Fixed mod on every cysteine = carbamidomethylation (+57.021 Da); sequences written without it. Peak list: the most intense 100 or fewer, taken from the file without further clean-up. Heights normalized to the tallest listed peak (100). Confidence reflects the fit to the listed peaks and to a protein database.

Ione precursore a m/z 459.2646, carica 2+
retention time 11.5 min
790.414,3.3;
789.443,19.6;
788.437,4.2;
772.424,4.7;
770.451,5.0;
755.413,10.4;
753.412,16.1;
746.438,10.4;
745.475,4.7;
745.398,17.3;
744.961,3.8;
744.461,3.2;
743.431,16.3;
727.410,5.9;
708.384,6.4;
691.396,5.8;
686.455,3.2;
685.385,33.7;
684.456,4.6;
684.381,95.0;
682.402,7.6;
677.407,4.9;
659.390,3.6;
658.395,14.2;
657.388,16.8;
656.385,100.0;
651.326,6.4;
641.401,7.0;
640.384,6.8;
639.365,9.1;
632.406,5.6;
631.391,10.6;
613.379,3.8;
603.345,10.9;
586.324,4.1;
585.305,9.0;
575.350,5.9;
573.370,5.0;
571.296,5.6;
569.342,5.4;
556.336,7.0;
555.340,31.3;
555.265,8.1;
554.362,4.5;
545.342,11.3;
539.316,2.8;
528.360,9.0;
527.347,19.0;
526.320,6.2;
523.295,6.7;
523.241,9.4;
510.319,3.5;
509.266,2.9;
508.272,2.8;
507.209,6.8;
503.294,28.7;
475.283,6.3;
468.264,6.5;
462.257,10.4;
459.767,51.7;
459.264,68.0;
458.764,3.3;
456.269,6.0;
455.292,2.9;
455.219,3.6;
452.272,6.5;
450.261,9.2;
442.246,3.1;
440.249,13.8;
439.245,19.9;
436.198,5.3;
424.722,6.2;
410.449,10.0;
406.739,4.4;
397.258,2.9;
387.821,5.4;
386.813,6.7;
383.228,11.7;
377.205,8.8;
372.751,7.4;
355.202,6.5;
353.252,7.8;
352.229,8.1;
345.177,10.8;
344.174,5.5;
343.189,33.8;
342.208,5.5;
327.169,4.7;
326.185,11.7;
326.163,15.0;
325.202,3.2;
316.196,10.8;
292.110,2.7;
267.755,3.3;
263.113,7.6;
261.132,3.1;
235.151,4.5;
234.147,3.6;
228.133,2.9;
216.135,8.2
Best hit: WRLVESK (very likely)
Mods: none
Formula: C42H68N12O11
Theoretical neutral mass: 916.5131 Da
Mass error: +1.7 ppm
Explained intensity: 52%
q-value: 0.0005
Stretches of unproven order: W1-R2, S6-K7
Identified fragments: 234.147 -> y2 +SK, 462.257 -> y4 +VE, 575.350 -> y5 +L, 343.189 -> b2 +WR, 456.269 -> b3 +L, 555.340 -> b4 +V, 684.381 -> b5 +E, 216.135 -> y2-H2O, 345.177 -> y3-H2O, 326.163 -> b2-NH3, 439.245 -> b3-NH3, 753.412 -> b6-H2O, 377.205 -> b6-H2O^2, 527.347 -> a4, 656.385 -> a5, 450.261 -> precursor-H2O^2, 459.264 -> precursor^2, 327.169 -> b2-NH3 iso1, 459.767 -> precursor^2 iso1, 657.388 -> a5 iso1, 658.395 -> a5 iso2, 685.385 -> b5 iso1

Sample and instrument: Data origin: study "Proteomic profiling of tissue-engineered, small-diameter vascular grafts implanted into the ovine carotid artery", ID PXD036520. Taxonomy: Ovis aries. Digestion: trypsin. Data were collected on timsTOF Pro.